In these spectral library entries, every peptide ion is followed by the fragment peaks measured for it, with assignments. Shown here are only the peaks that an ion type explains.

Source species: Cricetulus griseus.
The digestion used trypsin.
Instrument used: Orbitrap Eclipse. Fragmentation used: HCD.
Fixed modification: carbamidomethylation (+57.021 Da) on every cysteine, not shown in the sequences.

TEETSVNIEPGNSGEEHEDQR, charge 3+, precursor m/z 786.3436
* 175.119	4 (y1)
* 200.140	6 (internal NI-CO)
* 203.103	23 (a2)
* 213.087	5 (b2-H2O)
* 214.119	3 (internal VN)
* 228.134	8 (internal NI)
* 231.098	32 (b2)
* 301.151	4 (internal SVN)
* 303.178	36 (y2)
* 342.130	5 (b3-H2O)
* 357.177	6 (internal NIE)
* 360.141	15 (b3)
* 418.205	4 (y3)
* 443.178	3 (b4-H2O)
* 461.188	6 (b4)
* 530.210	6 (b5-H2O)
* 543.728	3 (y9^2)
* 547.248	5 (y4)
* 548.222	3 (b5)
* 600.749	3 (y10^2)
* 668.780	5 (y12-H2O^2)
* 669.275	5 (y12-NH3^2)
* 677.785	100 (y12^2)
* 684.307	7 (y5)
* 733.301	36 (y13-H2O^2)
* 742.307	19 (y13^2)
* 798.849	8 (y14^2)
* 813.349	6 (y6)
* 847.359	6 (y15-NH3^2)
* 855.870	24 (y15^2)
* 874.416	3 (b8)
* 905.405	9 (y16^2)
* 940.411	3 (y17-NH3^2)
* 948.920	11 (y17^2)
* 1054.960	3 (y19-H2O^2)
* 1063.965	7 (y19^2)
* 1086.445	8 (y9)
* 1257.509	4 (y11)
* 1337.539	4 (y12-NH3)
* 1354.561	60 (y12)
* 1483.603	11 (y13)
Assignment confidence: high